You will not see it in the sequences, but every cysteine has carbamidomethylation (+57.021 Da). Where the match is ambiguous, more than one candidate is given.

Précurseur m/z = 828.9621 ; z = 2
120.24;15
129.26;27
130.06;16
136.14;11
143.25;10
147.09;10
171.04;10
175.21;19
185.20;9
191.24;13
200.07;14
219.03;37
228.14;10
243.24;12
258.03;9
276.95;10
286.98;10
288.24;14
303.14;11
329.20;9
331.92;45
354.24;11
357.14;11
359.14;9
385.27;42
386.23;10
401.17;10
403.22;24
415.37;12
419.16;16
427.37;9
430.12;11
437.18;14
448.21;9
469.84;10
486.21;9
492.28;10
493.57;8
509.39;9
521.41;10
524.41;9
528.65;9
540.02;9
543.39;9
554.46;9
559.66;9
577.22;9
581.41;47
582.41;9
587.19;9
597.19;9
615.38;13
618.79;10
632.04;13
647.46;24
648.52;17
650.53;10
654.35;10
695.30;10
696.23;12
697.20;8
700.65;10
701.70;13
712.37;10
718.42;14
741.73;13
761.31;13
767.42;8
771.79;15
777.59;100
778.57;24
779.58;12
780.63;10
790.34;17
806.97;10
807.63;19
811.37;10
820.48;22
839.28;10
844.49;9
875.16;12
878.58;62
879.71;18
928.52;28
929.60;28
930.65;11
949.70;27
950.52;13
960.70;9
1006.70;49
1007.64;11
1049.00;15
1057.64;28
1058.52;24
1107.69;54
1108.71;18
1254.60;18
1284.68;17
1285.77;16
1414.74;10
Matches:
1. SMIAFTGATPVPVPIR (near certain)
PTMs: none | Mass error: +1.7 ppm | Share of listed intensity explained: 40% | Backbone bonds with an ion: 11 of 15 | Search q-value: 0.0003 | Neutral mass: 1655.910 Da
Assignments: [(120.24, "immonium F"), (175.21, "y1"), (191.24, "a2"), (219.03, "b2"), (288.24, "y2"), (385.27, "y3"), (386.23, "y3+i"), (403.22, "b4"), (554.46, "y11^2"), (581.41, "y5"), (582.41, "y5+i"), (761.31, "b8-H2O"), (777.59, "y7"), (778.57, "y7+i"), (878.58, "y8"), (879.71, "y8+i"), (949.70, "y9"), (950.52, "y9+i"), (1006.70, "y10"), (1007.64, "y10+i"), (1107.69, "y11"), (1108.71, "y11+i"), (1254.60, "y12 or b13-H2O")]

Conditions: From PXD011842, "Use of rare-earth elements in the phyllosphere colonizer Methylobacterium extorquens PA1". The specimen is from Methylorubrum extorquens PA1. Sample details: strain: PA1; material: bacterial cells. Cleavage enzyme: trypsin. Acquisition details: instrument Orbitrap Fusion, fragmentation HCD. Expect fragment mass errors of up to 0.5 m/z.